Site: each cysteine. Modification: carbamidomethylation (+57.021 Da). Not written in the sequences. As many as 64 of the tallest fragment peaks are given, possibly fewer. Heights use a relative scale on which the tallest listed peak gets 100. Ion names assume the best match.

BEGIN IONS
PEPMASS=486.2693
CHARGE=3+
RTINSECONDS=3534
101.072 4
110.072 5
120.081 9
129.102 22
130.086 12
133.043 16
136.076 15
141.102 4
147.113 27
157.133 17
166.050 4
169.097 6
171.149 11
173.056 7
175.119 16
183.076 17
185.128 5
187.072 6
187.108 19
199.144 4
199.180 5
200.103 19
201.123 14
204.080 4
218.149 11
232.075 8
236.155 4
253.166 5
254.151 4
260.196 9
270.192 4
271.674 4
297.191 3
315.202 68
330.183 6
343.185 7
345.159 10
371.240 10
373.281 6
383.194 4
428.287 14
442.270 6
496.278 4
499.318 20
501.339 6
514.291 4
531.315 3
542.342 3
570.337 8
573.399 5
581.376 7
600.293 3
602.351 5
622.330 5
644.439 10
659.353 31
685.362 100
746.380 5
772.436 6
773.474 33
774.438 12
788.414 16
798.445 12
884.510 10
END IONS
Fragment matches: 147.113 -> y1; 218.149 -> y2; 315.202 -> y3; 428.287 -> y4; 499.318 -> y5; 659.353 -> y6; 330.183 -> y6^2; 772.436 -> y7; 270.192 -> b2; 570.337 -> b5; 685.362 -> b6; 343.185 -> b6^2; 798.445 -> b7; 129.102 -> y1-18; 130.086 -> y1-17; 201.123 -> y2-17; 297.191 -> y3-18; 253.166 -> b2-17; 542.342 -> a5; 141.102 -> int. PA-28; 157.133 -> int. AL-28; 169.097 -> int. PA; 185.128 -> int. AL; 187.072 -> int. AD; 204.080 -> int. CA-28; 232.075 -> int. CA; 345.159 -> int. ICA; 101.072 -> imm(Q); 133.043 -> imm(C(cam))
Interpretation: LRQTADICALPAK (very strong, 99%)
Modifications: only the fixed ones
Chemical formula: C62H109N19O19S
Monoisotopic mass: 1455.7868 Da
Precursor error: -0.5 ppm
Matched intensity: 60%
Backbone bonds with an ion: 9 of 12
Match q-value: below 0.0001
Source protein: Leukocyte antigen CD37 (Cd37, Q61470)
Protein positions: 210-222
Order not fixed by the main ion series: L1-R2, Q3-A5

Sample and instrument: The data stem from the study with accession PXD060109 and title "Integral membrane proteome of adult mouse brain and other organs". The sample analysed here came from Mus musculus. Sample conditions: genotype: wild type; material: spleen; extract: integral membrane fraction (carbonate-extracted); time: adult. Protease: trypsin.